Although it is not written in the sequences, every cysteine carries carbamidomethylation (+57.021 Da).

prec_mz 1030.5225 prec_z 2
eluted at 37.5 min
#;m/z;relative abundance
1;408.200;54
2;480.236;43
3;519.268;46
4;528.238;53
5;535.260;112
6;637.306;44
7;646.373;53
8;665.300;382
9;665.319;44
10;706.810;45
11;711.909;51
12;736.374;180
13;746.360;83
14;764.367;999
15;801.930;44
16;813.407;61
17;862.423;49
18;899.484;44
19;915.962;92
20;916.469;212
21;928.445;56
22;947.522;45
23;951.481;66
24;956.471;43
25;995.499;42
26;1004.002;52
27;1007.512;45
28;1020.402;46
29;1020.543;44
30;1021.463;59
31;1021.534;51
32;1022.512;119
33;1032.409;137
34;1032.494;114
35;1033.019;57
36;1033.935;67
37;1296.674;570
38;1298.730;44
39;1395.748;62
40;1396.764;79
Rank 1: ASAPNSHVPLSSVFFASWR
How sure: 0.90
PTMs: none
Mass error: +1.4 ppm
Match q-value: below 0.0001
Protein: Eosinophil peroxidase (Epx, P49290)
Position in protein: 491-509
Species: Mus musculus
Residues the ladder does not order: A1-S2, P4-S6, P9-V13, A16-R19
Fragment ions: 764.367 (b8) | 1296.674 (y11) | 665.300 (b7) | 736.374 (a8) | 535.260 (y9-NH3++) | 915.962 (y16++) | 746.360 (b8-H2O) | 951.481 (y17++) | 1395.748 (y12) | 813.407 (y6) | 528.238 (b6) | 1021.534 (precursor-H2O++) | 519.268 (y4) | 637.306 (a7)

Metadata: Material from Mus musculus was analysed. The sample: material: spleen macrophages; health: beta-thalassemia; genotype: Hbbth3/+ (heterozygous beta1/beta2 globin deletion). Digestion was done with trypsin. Data were collected on timsTOF Pro 2.